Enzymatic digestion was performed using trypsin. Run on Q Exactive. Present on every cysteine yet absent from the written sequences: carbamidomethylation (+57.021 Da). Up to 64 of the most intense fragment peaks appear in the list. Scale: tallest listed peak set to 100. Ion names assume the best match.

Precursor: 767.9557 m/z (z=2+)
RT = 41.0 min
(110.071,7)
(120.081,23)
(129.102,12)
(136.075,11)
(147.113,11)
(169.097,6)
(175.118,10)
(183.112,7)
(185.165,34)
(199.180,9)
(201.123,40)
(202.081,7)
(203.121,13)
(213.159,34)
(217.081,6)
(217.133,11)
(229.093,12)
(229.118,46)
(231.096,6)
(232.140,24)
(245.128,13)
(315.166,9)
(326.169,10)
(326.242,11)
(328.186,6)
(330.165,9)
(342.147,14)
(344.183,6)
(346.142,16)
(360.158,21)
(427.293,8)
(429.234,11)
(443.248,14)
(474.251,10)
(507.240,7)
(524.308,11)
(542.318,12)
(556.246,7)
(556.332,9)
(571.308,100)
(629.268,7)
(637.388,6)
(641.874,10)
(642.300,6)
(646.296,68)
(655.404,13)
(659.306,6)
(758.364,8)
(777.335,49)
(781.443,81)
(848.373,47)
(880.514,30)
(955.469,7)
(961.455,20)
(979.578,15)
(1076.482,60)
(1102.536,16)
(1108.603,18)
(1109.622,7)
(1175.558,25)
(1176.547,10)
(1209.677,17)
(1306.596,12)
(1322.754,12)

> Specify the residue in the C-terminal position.
Lysine, symbol K.

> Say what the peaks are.
129.102 y(1)-H2O, 147.113 y(1), 185.165 a(2), 213.159 b(2), 326.169 int LTE-H2O, 326.242 b(3), 328.186 int EVV, 330.165 int TEV, 344.183 int LTE, 427.293 b(4), 429.234 int TEVV, 443.248 int LTEV, 474.251 y(4), 556.332 b(5), 571.308 y(5), 637.388 b(6)-H2O, 655.404 b(6), 781.443 y(7), 880.514 y(8), 979.578 y(9), 1209.677 y(11), 1322.754 y(12)

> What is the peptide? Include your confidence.
  VILTEVVPLPPETK: confident, 99%
Probable second peptide in the scan: EVMVDLAMPMADGR (2+), giving 175.118 y(1), 229.118 b(2), 232.140 y(2), 360.158 b(3), 646.296 y(6), 777.335 y(7), 848.373 y(8), 961.455 y(9), 1076.482 y(10), 1175.558 y(11), 1306.596 y(12)